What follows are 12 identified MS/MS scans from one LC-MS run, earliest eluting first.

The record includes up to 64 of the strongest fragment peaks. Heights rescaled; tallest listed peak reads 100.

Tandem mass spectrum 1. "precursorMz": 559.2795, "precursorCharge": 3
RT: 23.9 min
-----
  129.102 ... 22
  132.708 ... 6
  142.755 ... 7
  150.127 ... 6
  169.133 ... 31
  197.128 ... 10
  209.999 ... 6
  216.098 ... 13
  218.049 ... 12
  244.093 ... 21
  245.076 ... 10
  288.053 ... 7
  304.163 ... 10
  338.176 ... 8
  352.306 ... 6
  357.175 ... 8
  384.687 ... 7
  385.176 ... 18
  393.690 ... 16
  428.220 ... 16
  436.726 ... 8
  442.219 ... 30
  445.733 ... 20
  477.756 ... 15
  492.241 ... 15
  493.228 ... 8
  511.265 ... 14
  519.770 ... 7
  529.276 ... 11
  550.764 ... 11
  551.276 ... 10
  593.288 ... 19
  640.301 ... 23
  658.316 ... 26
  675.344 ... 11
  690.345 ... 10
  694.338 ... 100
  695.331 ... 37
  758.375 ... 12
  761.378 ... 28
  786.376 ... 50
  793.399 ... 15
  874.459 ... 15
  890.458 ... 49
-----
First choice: RKDEEQPVTTNGSSK - 0.99
Calculated monoisotopic mass: 1674.8173 Da
Backbone bonds with an ion: 7 of 14
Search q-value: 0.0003
Taxon: Drosophila melanogaster
Observed mass: 1674.817 Da
Assignments: y5 492.241, y6 593.288, y7 694.338, y8 793.399, y9 890.458, y9^2 445.733, b4 529.276, b5 658.316, b6 786.376, b6^2 393.690, b7^2 442.219, y1-H2O 129.102, y9-H2O^2 436.726, b4-H2O 511.265, b5-H2O 640.301, b6-H2O^2 384.687, b6-NH3^2 385.176, a6 758.375, internal-PV-CO 169.133, internal-PV 197.128, internal-TN 216.098, internal-DE 245.076
Probably mixed in: NEIAKEEER, 2+, precursor 559.28. Ions: b2 244.093, y2 304.163, b3 357.175, y5 690.345, y6 761.378, y7 874.459

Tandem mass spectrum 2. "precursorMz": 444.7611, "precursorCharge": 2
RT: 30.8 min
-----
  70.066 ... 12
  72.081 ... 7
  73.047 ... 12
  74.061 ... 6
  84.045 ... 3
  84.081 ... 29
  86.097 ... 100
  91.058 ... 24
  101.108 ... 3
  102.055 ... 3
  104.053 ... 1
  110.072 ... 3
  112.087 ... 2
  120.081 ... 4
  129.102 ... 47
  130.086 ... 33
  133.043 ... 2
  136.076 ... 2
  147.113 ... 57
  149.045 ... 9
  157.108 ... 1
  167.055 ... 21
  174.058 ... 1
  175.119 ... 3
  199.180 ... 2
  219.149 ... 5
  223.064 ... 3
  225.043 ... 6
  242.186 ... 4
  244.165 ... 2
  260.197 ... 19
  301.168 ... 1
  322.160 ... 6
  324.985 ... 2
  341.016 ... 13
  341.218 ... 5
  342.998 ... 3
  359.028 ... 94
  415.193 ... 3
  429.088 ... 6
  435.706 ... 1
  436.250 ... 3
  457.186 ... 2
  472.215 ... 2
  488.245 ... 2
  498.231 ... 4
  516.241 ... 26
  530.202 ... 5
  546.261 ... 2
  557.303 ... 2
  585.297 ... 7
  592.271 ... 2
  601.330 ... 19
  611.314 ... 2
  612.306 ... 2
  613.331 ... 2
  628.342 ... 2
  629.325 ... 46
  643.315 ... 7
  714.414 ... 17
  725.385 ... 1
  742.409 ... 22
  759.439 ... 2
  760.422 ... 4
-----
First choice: REETILK - 0.95
Calculated monoisotopic mass: 887.5076 Da
Backbone bonds with an ion: 4 of 6
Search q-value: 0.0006
Taxon: Drosophila melanogaster
Observed mass: 887.508 Da
Assignments: y1 147.113, y2 260.197, b3 415.193, b4 516.241, b5 629.325, b6 742.409, y1-H2O 129.102, y1-NH3 130.086, y2-H2O 242.186, b4-H2O 498.231, b5-H2O 611.314, b6-NH3 725.385, a4 488.245, a5 601.330, a6 714.414, prec-NH3^2 436.250, immonium T 74.061, immonium E-H2O 84.045, immonium K-NH3 84.081, immonium L/I 86.097, immonium K 101.108, immonium E 102.055, immonium R-NH3 112.087

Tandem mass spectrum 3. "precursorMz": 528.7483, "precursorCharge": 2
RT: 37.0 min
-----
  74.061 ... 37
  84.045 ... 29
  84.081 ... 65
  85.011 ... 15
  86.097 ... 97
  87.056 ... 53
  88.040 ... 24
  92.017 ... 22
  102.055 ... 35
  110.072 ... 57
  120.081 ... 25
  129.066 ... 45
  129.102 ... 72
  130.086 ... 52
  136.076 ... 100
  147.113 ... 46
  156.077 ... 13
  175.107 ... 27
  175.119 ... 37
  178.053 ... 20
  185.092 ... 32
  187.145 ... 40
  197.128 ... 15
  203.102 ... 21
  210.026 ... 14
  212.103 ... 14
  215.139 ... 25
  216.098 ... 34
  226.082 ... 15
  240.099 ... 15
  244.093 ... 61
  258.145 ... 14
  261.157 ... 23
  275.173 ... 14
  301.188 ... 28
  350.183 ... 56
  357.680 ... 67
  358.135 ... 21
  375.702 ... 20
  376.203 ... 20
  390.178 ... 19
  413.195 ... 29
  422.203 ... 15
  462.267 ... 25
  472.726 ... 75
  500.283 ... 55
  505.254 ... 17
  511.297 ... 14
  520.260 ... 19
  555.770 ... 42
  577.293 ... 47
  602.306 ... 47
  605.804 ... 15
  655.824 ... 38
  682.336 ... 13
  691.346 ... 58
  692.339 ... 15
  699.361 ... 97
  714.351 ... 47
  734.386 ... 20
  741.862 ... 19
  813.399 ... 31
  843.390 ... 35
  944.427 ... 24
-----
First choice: NENPPLC[Carbamidomethyl]GR - 0.99
Calculated monoisotopic mass: 1055.4818 Da
Backbone bonds with an ion: 5 of 8
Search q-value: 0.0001
Taxon: Drosophila melanogaster
Observed mass: 1055.482 Da
Assignments: y1 175.119, y4 505.254, y5 602.306, y6 699.361, y6^2 350.183, y7 813.399, b2 244.093, b3 358.135, y6-NH3 682.336, b2-H2O 226.082, a1 87.056, a2 216.098, immonium E-H2O 84.045, immonium L/I 86.097, immonium E 102.055
Probably mixed in: ITEHDLSSR, 2+, precursor 529.27. Ions: b2 215.139, y4 462.267, y5 577.293, y6 714.351, y7 843.390

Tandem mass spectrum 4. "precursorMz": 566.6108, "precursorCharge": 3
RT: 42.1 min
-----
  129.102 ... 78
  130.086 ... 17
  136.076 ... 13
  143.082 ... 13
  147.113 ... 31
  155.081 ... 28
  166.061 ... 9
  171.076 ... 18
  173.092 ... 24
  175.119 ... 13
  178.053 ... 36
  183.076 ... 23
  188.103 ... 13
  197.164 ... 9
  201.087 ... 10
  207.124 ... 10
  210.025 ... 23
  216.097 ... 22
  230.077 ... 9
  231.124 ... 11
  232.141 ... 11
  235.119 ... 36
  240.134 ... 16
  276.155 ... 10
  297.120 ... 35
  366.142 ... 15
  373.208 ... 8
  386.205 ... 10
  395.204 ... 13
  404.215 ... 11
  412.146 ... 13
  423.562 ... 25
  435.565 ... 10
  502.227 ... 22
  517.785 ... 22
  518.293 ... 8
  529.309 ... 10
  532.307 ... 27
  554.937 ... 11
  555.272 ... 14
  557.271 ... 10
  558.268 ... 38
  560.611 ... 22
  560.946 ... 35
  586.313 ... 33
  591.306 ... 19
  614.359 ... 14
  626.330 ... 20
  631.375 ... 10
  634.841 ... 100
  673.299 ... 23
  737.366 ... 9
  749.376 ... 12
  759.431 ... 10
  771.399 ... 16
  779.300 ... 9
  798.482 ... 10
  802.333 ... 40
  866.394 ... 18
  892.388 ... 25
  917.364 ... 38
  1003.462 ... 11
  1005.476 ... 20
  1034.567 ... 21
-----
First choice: EANDPHFQQVKQEK - 0.99
Calculated monoisotopic mass: 1696.8169 Da
Backbone bonds with an ion: 10 of 13
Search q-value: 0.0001
Taxon: Drosophila melanogaster
Observed mass: 1696.811 Da
Assignments: y1 147.113, y2 276.155, y3 404.215, y4 532.307, y5 631.375, y6 759.431, y8 1034.567, y8^2 517.785, y9^2 586.313, y10^2 634.841, y12^2 749.376, b2 201.087, y1-H2O 129.102, y1-NH3 130.086, y3-H2O 386.205, y10-NH3^2 626.330, b2-H2O 183.076, b3-H2O 297.120, b4-H2O 412.146, a2 173.092, prec-H2O^3 560.611, prec-H2O^3 M+1 560.946

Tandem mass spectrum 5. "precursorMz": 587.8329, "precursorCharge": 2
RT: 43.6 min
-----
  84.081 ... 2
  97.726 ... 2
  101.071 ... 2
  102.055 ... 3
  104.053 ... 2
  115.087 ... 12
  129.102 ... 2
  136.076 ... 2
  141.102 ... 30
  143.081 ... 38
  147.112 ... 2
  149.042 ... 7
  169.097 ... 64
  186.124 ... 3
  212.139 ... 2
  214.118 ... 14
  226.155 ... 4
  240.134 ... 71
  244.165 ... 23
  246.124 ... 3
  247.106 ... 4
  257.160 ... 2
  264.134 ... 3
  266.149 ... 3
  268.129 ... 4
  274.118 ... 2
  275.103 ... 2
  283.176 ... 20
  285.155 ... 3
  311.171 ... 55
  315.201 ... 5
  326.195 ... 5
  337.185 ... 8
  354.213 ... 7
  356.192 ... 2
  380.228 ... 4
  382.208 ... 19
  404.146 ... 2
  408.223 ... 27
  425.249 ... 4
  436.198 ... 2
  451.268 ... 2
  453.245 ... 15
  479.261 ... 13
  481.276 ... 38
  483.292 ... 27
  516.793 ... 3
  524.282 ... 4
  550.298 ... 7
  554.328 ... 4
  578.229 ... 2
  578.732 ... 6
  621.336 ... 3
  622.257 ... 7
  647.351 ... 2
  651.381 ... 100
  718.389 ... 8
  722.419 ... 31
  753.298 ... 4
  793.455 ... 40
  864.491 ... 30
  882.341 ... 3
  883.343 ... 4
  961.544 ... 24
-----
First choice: AAAPAAAPAPAAPK - 0.99
Calculated monoisotopic mass: 1173.6506 Da
Backbone bonds with an ion: 11 of 13
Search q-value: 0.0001
Taxon: Drosophila melanogaster
Observed mass: 1173.651 Da
Assignments: y1 147.112, y2 244.165, y3 315.201, y5 483.292, y6 554.328, y7 651.381, y7^2 326.195, y8 722.419, y9 793.455, y10 864.491, y11 961.544, y11^2 481.276, y12^2 516.793, b2 143.081, b3 214.118, b4 311.171, b5 382.208, b6 453.245, b7 524.282, b8 621.336, y1-H2O 129.102, y2-H2O 226.155, a2 115.087, a3 186.124, a4 283.176, a5 354.213, a6 425.249, internal-AP-CO 141.102, internal-AP 169.097, internal-AAP 240.134, internal-PAP 266.149, internal-APAP 337.185, internal-PAAAP 408.223, internal-PAAAPA 479.261, immonium K-NH3 84.081
Probably mixed in: QYEMGEC[Carbamidomethyl]TR, 2+, precursor 587.24. Ions: y3 436.198, y5 622.257, y6 753.298, y7 882.341

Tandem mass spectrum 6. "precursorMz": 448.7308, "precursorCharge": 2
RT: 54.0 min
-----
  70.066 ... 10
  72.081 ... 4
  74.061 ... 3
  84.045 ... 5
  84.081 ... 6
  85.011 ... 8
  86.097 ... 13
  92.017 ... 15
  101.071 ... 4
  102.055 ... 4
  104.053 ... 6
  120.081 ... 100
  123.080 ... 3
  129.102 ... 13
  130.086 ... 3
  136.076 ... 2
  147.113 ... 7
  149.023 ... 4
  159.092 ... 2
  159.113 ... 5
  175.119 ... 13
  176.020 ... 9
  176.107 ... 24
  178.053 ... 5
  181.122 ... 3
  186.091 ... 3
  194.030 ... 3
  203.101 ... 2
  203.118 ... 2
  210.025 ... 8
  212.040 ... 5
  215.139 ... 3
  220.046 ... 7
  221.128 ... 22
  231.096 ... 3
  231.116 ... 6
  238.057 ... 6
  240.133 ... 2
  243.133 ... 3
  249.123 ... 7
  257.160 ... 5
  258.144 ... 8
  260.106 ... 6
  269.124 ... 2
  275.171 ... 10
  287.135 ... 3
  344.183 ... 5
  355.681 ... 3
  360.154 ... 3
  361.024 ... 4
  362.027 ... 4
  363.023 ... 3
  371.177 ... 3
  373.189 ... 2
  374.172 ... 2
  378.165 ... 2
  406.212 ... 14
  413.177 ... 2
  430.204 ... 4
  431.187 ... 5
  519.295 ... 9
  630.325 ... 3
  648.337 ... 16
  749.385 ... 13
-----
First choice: FTEIMQK - 0.99
Calculated monoisotopic mass: 895.4473 Da
Backbone bonds with an ion: 6 of 6
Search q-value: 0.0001
Taxon: Drosophila melanogaster
Observed mass: 895.447 Da
Assignments: y1 147.113, y2 275.171, y3 406.212, y4 519.295, y5 648.337, y6 749.385, b2 249.123, b3 378.165, y1-H2O 129.102, y1-NH3 130.086, y2-H2O 257.160, y2-NH3 258.144, y5-H2O 630.325, b3-H2O 360.154, a2 221.128, internal-TE-CO 203.101, internal-EI-CO 215.139, internal-TE 231.096, internal-EI 243.133, internal-MQ 260.106, internal-TEI 344.183, internal-IMQ 373.189, internal-EIM 374.172, immonium T 74.061, immonium E-H2O 84.045, immonium K-NH3 84.081, immonium L/I 86.097, immonium Q 101.071, immonium E 102.055, immonium M 104.053, immonium F 120.081

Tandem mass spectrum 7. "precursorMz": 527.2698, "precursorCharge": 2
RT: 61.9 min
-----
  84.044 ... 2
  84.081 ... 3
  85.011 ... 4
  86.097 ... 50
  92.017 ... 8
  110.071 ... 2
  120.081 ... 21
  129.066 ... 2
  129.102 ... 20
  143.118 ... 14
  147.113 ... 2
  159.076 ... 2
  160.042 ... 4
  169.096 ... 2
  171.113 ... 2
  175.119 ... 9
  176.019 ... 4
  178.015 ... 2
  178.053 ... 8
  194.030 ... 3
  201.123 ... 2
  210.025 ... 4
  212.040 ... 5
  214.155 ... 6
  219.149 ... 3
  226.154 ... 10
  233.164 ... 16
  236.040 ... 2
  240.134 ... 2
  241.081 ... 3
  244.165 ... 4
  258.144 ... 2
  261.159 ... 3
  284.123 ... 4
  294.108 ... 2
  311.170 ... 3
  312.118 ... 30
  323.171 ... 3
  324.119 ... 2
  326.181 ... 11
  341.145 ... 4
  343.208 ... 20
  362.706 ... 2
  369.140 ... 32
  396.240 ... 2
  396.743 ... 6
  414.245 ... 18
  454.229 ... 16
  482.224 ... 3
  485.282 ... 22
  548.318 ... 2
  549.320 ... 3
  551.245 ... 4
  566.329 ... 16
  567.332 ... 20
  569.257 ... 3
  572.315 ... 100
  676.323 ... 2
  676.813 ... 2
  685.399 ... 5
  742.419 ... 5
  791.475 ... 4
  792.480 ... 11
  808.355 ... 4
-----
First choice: [Gln->pyro-Glu]-QEAGISAAPAR - 0.99
Calculated monoisotopic mass: 1052.5251 Da
Backbone bonds with an ion: 8 of 10
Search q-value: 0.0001
Taxon: Drosophila melanogaster
Observed mass: 1052.525 Da
Assignments: y1 175.119, y3 343.208, y4 414.245, y5 485.282, y6 572.315, y7 685.399, y8 742.419, b2 241.081, b3 312.118, b4 369.140, b5 482.224, b6 569.257, y3-NH3 326.181, y8-H2O^2 362.706, b3-H2O 294.108, b6-H2O 551.245, a1 84.044, a3 284.123, a4 341.145, a5 454.229, internal-AG 129.066, internal-GI-CO 143.118, internal-SA 159.076, internal-AP 169.096, internal-GI 171.113, internal-IS 201.123, internal-AAP 240.134, internal-GIS 258.144, internal-AAPA 311.170, immonium L/I 86.097

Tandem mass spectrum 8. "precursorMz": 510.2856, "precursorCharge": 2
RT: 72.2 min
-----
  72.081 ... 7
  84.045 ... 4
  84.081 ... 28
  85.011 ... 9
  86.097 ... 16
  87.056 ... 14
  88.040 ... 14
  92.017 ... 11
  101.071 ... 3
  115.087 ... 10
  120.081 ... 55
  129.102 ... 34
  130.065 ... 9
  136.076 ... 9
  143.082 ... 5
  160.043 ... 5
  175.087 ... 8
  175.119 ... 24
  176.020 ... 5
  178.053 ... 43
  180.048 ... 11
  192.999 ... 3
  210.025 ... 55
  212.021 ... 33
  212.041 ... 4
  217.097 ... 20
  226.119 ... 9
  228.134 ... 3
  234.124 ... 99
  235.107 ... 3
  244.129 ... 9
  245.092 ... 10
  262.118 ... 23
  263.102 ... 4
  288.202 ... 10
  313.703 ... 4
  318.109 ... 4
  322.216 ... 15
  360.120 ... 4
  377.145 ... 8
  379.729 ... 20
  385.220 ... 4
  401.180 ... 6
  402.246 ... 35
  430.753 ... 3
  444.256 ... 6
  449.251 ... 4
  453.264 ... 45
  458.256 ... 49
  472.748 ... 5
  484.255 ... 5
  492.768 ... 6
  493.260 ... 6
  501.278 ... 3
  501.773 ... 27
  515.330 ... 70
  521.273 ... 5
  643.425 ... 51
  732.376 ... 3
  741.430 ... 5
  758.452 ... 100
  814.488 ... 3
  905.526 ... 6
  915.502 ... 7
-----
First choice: NFDKLNIR - 0.99
Calculated monoisotopic mass: 1018.5560 Da
Backbone bonds with an ion: 7 of 7
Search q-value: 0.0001
Observed mass: 1018.557 Da
Assignments: y1 175.119, y2 288.202, y3 402.246, y4 515.330, y5 643.425, y5^2 322.216, y6 758.452, y6^2 379.729, y7 905.526, y7^2 453.264, b2 262.118, b3 377.145, y3-NH3 385.220, y5-NH3^2 313.703, y6-NH3 741.430, y7-H2O^2 444.256, b2-NH3 245.092, b3-NH3 360.120, a1 87.056, a2 234.124, prec-H2O^2 501.278, prec-NH3^2 501.773, internal-LN 228.134, internal-FD-CO 235.107, internal-DK 244.129, internal-FD 263.102, immonium K-NH3 84.081, immonium L/I 86.097, immonium D 88.040, immonium F 120.081

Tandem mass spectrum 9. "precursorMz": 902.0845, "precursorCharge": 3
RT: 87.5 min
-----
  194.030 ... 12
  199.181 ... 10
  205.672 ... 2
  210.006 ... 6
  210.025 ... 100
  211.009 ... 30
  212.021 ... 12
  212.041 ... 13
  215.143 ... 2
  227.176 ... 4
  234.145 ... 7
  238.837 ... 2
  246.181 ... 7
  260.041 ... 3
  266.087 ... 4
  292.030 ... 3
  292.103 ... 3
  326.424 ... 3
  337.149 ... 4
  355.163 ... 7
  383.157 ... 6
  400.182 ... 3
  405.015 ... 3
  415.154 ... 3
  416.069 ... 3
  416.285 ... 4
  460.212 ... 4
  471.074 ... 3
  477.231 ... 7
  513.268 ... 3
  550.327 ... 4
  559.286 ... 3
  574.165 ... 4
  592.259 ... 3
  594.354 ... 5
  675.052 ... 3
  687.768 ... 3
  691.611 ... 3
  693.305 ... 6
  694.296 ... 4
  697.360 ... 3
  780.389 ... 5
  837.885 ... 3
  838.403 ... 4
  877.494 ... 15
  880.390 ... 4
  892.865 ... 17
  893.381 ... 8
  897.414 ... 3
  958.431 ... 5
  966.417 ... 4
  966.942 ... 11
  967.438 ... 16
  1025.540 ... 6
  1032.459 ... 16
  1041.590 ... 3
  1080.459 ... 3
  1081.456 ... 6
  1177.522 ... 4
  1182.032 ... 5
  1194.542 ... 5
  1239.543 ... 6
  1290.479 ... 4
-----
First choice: LLDGNQMEEDDNSSDVSRPADAVVK - 0.90
Calculated monoisotopic mass: 2703.2294 Da
Backbone bonds with an ion: 10 of 24
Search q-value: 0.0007
Taxon: Drosophila melanogaster
Observed mass: 2703.232 Da
Assignments: y2 246.181, y4 416.285, y10 1041.590, y15^2 780.389, y16^2 837.885, y18^2 966.942, y19^2 1032.459, y22^2 1182.032, y23^2 1239.543, b2 227.176, b5 513.268, y18-NH3^2 958.431, a2 199.181, y18^2 M+1 967.438

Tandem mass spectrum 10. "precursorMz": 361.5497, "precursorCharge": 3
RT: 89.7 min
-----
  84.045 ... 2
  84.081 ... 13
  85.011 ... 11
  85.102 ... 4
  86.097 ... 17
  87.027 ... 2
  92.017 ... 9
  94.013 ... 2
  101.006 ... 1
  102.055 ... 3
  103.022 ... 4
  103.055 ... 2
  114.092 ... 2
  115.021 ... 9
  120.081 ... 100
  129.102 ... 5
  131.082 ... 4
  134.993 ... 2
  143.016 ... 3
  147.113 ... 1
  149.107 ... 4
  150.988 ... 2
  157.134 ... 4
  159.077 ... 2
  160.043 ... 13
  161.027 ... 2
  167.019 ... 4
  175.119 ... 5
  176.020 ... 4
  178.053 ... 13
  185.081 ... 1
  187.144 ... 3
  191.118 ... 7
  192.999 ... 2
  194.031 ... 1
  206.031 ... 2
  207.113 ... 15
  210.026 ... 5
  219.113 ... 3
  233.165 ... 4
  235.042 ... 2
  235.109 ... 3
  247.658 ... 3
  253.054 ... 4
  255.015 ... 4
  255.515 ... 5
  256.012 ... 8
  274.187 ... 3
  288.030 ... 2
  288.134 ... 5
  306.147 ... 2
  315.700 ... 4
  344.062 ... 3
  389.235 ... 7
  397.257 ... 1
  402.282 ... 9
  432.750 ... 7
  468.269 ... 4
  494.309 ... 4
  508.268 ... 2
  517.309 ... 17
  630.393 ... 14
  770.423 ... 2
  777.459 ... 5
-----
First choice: KAIFEPHLK - 0.90
Calculated monoisotopic mass: 1081.6284 Da
Backbone bonds with an ion: 4 of 8
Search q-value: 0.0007
Observed mass: 1081.627 Da
Assignments: y1 147.113, y3 397.257, y4 494.309, y4^2 247.658, y6 770.423, y1-H2O 129.102, immonium E-H2O 84.045, immonium K-NH3 84.081, immonium L/I 86.097, immonium E 102.055, immonium F 120.081
Probably mixed in: FASFIDKVR, 3+, precursor 361.54. Ions: y1 175.119, b2 219.113, y2 274.187, b3 306.147, y3 402.282, y4 517.309, y5 630.393, y6 777.459

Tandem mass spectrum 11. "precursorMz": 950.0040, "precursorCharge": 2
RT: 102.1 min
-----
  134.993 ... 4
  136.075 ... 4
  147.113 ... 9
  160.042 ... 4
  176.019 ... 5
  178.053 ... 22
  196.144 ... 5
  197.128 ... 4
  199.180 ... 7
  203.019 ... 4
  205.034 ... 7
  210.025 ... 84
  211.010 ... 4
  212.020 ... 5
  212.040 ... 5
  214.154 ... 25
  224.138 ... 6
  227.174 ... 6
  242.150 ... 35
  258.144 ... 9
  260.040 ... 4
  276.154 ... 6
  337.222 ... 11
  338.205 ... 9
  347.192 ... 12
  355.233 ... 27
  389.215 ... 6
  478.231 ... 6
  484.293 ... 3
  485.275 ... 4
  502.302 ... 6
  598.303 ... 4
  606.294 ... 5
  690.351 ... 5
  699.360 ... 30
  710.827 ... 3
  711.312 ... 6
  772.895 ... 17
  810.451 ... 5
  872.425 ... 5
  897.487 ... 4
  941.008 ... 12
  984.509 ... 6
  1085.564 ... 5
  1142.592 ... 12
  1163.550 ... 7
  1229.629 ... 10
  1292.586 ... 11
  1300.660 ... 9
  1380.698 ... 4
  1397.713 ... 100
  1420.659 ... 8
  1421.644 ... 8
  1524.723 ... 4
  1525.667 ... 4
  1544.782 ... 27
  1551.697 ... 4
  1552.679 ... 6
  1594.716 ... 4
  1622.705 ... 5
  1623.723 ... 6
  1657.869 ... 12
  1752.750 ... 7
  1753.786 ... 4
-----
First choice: QIIFPASGTSSVLSQHAR - 0.99
Calculated monoisotopic mass: 1898.0010 Da
Backbone bonds with an ion: 11 of 17
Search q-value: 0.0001
Observed mass: 1897.993 Da
Assignments: y5 598.303, y7 810.451, y8 897.487, y9 984.509, y10 1085.564, y11 1142.592, y12 1229.629, y13 1300.660, y14 1397.713, y14^2 699.360, y15 1544.782, y15^2 772.895, y16 1657.869, b2 242.150, b3 355.233, b4 502.302, y14-NH3 1380.698, y14-H2O^2 690.351, b2-H2O 224.138, b3-H2O 337.222, b3-NH3 338.205, b4-H2O 484.293, b4-NH3 485.275, a2 214.154, prec-H2O^2 941.008
Probably mixed in: ILNEMRDQYEQMAEK, 2+, precursor 949.44. Ions: y1 147.113, b2 227.174, y2 276.154, y3 347.192, y4 478.231, y5 606.294, b7 872.425, b9 1163.550, b10 1292.586, b11 1420.659, b12 1551.697

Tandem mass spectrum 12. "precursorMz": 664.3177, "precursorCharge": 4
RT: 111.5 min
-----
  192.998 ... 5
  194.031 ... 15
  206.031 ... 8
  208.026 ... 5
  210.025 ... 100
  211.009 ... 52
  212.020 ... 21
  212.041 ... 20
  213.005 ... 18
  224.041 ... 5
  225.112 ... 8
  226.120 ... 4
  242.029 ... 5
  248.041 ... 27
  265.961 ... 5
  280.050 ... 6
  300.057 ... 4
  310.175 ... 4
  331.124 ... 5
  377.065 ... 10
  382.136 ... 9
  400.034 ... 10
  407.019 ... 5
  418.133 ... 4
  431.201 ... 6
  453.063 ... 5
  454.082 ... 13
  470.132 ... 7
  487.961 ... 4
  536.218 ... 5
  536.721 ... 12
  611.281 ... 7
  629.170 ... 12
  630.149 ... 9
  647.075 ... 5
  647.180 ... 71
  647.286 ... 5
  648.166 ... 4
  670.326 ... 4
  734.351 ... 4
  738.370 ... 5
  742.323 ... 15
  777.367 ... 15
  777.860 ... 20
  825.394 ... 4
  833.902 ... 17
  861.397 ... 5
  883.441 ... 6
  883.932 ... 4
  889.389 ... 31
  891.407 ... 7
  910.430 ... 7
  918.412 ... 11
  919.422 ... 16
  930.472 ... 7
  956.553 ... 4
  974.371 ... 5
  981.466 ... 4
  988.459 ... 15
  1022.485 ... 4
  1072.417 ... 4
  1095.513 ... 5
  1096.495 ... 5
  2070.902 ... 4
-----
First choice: GVTHTDMFVLSQDKNAGDADNKYK - 0.90
Calculated monoisotopic mass: 2653.2442 Da
Backbone bonds with an ion: 10 of 23
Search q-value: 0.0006
Taxon: Drosophila melanogaster
Observed mass: 2653.242 Da
Assignments: y2 310.175, y6 738.370, y8 910.430, y9 981.466, y10 1095.513, y14^2 777.367, y15^2 833.902, y16^2 883.441, y18^2 1022.485, b6 611.281, b7 742.323, b8 889.389, b9 988.459, y15-NH3^2 825.394, a8 861.397

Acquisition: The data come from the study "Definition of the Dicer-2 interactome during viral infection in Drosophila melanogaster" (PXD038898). This sample is of Drosophila melanogaster origin. The study maps in vivo protein partners of Dicer-2 in adult fruit flies by anti-GFP immunoprecipitation and mass spectrometry. Dicer-2 null flies complemented with wild-type, helicase-mutant or RNase III-mutant GFP::Dicer-2 were compared with control lines (wild-type and GFP-expressing) after mock (TRIS) or Drosophila C virus injection, in triplicate. Digestion enzyme: trypsin. Tandem mass spectra were obtained on Q Exactive.